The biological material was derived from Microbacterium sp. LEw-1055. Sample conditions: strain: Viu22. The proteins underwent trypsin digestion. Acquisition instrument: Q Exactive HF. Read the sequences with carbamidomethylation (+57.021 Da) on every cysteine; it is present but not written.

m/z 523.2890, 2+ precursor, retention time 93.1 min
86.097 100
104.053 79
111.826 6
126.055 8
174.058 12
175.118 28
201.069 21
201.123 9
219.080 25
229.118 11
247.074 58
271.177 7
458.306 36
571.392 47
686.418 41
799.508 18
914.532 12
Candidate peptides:
#1 MDIDLGLLR	near certain
Chemical formula: C45H80N12O14S
Matched intensity: 91%
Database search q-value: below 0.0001
Precursor neutral mass: 1044.563 Da
Stretches of unproven order: G6-L8
Fragment matches: Imm-L/I = 86.097, Imm-M = 104.053, b2 = 247.074, y5 = 571.392, y6 = 686.418, y4 = 458.306, y1 = 175.118, a2 = 219.080, y7 = 799.508, y8 = 914.532, int(DI) = 229.118, int(DI-CO) = 201.123, y2-NH3 = 271.177